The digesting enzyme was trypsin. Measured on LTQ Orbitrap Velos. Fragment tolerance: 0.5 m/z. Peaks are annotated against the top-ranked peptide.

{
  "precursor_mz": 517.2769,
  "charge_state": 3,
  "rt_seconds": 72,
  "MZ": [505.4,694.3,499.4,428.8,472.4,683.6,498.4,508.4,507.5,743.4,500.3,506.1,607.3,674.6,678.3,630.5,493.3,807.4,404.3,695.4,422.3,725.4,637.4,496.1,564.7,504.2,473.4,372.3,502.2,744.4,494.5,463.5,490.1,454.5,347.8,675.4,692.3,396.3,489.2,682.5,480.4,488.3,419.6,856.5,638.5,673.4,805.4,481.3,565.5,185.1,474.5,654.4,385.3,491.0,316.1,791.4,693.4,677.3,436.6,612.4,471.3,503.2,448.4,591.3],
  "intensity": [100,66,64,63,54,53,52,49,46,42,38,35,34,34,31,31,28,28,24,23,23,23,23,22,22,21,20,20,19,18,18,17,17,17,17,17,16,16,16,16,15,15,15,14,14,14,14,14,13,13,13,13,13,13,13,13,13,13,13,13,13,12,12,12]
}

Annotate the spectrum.
185.1 -> b2 | 372.3 -> b8++ | 385.3 -> b4 | 404.3 -> y7++ or y3-H2O | 422.3 -> y3 | 428.8 -> b9++ | 463.5 -> b10-H2O++ | 472.4 -> b10++ or b5 | 493.3 -> y4 | 607.3 -> y5 | 630.5 -> b7 | 677.3 -> y6-NH3 | 683.6 -> y13++ | 694.3 -> y6 | 695.4 -> y6 isotope | 725.4 -> b8-H2O | 743.4 -> b8 | 744.4 -> b8 isotope | 807.4 -> y7 | 856.5 -> b9

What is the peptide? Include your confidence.
1) LASLSSALLSNAM(+15.99)QK (0.99)